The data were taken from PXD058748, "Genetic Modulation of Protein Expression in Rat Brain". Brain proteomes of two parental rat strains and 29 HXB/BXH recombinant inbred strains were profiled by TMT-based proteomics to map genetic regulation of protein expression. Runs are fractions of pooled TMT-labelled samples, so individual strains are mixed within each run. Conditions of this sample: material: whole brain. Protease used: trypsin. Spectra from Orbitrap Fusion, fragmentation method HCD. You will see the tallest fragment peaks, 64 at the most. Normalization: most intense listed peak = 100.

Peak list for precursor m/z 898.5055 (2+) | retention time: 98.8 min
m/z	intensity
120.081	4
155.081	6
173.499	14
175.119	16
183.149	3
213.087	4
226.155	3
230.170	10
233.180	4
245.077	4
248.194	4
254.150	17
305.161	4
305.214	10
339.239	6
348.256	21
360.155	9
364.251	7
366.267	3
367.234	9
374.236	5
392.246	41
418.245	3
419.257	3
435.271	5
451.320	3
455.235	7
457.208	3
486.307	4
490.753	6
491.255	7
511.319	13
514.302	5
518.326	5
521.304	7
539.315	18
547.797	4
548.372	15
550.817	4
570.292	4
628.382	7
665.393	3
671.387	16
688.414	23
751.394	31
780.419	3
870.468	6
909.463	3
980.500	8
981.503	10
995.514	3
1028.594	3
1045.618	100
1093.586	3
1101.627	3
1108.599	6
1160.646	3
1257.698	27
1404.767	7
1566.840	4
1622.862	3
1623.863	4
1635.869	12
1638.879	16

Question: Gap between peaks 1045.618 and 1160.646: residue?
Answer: With a residue mass of 115.027, aspartate (D) matches the gap of 115.028.

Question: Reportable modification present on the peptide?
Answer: Yes. To report: a TMTpro tag on the N-terminus.

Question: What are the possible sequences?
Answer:
1) [+304.2071]-SFPDFPIPGVLFR | 0.98

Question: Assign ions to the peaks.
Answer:
Imm-F: 120.081
int. PG: 155.081
y1: 175.119
int. PD: 213.087
int. PGV: 254.150
y2-NH3: 305.161
whole tag: 305.214
int. FPD: 360.155
a1: 364.251
int. IPGV: 367.234
b1: 392.246
y3-NH3: 418.245
y3: 435.271
int. PDFP: 457.208
a2: 511.319
int. PGVLF: 514.302
b2-H2O: 521.304
b2: 539.315
int. PDFPI: 570.292
y6-NH3: 671.387
y6: 688.414
b4: 751.394
b6: 995.514
y9-NH3: 1028.594
y9: 1045.618
b7: 1108.599
y10: 1160.646
y11: 1257.698
y12: 1404.767
Looks chimeric with: [+304.2071]-NVFDEAILAALEPPETQPK[+304.2071] (3+, m/z 897.50): y1 451.320, b2 518.326, y2 548.372, b3 665.393, b4 780.419, b5 909.463, b6 980.500, b7 1093.586